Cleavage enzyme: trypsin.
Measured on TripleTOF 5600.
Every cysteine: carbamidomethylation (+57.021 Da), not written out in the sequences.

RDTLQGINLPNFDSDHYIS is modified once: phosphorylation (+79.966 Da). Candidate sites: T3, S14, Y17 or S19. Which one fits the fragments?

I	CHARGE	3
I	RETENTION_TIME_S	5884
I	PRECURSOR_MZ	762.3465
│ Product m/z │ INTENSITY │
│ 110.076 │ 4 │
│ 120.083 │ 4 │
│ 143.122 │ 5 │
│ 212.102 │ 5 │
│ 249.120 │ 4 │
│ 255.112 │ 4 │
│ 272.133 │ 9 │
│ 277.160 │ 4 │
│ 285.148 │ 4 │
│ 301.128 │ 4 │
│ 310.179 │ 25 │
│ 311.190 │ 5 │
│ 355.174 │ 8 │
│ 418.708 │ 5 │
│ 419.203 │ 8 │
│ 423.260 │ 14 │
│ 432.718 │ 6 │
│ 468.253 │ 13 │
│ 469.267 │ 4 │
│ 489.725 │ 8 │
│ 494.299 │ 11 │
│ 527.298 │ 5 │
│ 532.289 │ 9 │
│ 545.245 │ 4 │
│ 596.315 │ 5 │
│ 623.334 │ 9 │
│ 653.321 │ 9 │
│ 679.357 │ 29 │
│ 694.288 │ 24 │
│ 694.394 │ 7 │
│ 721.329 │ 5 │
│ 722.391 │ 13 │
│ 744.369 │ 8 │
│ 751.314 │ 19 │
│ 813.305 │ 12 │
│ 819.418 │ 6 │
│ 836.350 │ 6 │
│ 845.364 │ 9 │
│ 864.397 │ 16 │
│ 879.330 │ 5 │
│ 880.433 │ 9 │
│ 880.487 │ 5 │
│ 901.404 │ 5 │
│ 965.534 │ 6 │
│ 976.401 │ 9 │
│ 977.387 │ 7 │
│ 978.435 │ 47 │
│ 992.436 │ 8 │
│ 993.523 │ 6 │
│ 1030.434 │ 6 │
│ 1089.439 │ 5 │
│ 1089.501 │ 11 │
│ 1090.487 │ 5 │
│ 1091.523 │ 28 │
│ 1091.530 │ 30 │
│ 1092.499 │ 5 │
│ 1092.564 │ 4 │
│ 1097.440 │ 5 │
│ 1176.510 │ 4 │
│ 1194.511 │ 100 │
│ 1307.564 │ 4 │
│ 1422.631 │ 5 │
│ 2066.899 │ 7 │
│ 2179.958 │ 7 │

Site: T3. Peptide: RDT[+79.9663]LQGINLPNFDSDHYIS. b8 at 978.435, b9 at 1091.523 and y10 at 1194.511 can be matched with the modification on T3, but not with it on S14. Localization to T3 is in line with b8 at 978.435, b9 at 1091.523 and y10 at 1194.511; localization to Y17 is not. Judged by b8 at 978.435, b9 at 1091.523 and y10 at 1194.511, the fit is to T3 and not to S19.

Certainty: 99%
Assigned peaks: y10 1194.511 | b8 978.435 | b9 1091.523 | b5 694.288 | b6 751.314 | b7 864.397 | b4-H3PO4 468.253 | b2 272.133 | b3-H3PO4 355.174 | b8^2 489.725 | b17 2066.899 | b18 2179.958 | y7 836.350 | b5-H3PO4 596.315 | y9 1097.440 | b18^2 1090.487 | internal PN 212.102 | y6 721.329 | b2-NH3 255.112 | internal HY 301.128 | y10-H2O 1176.510 | immonium F 120.083